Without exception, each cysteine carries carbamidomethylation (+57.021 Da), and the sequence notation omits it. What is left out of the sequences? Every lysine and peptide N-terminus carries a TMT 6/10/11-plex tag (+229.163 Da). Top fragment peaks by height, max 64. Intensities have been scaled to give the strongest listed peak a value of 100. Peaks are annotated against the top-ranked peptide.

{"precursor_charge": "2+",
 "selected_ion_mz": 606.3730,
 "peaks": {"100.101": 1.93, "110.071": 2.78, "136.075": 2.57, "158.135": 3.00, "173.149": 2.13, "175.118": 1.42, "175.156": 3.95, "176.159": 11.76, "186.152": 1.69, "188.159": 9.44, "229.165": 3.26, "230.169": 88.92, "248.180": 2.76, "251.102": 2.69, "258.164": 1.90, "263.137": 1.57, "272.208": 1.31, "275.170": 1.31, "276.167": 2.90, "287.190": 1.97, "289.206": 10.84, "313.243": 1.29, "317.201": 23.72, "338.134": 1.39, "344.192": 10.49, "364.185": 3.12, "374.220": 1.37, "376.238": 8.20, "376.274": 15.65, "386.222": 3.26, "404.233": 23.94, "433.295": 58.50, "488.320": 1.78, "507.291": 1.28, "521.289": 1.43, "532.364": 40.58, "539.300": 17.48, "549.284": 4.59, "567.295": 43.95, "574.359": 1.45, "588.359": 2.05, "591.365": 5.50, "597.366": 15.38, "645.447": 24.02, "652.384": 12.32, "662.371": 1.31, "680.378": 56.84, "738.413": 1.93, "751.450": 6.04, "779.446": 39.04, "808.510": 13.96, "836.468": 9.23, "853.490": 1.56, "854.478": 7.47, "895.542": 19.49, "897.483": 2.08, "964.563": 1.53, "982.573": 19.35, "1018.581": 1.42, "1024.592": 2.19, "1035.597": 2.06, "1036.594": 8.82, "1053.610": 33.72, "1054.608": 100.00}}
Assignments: imm(Y) = 136.075, tag ion = 230.169, SY internal = 251.102, a1 = 289.206, b1 = 317.201, SYL internal = 364.185, a2 = 376.238, y1 = 376.274, b2-18 = 386.222, b2 = 404.233, y2 = 433.295, y3 = 532.364, a3 = 539.300, b3-18 = 549.284, b3 = 567.295, parent-18^2 = 597.366, y4 = 645.447, a4 = 652.384, b4-18 = 662.371, b4 = 680.378, a5 = 751.450, b5 = 779.446, y5 = 808.510, b6 = 836.468, y6 = 895.542
Peptide: SSYLVGK
Reliability: secure, 99%
Competing matches: none
PTMs: only the fixed ones
Elemental formula: C50[13C]8H96N10[15N]2O15
Theoretical neutral mass: 1210.7327 Da
Explained intensity: 67%
Cleavages seen: 6 of 6
Protein: Glycerol-3-phosphate dehydrogenase (NEMVEDRAFT_v1g246617, A7SPN7)
Position in protein: 145-151
Organism: Nematostella vectensis

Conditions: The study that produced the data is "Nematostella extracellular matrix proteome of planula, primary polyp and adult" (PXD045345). In terms of species, the sample is from Nematostella vectensis. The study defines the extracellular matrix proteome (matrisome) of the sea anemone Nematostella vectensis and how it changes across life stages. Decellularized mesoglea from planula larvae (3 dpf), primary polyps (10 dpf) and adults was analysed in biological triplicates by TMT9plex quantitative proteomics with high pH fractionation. Recorded for this sample: material: decellularized mesoglea (extracellular matrix). The enzyme used for digestion was trypsin. Spectrometer: Q Exactive.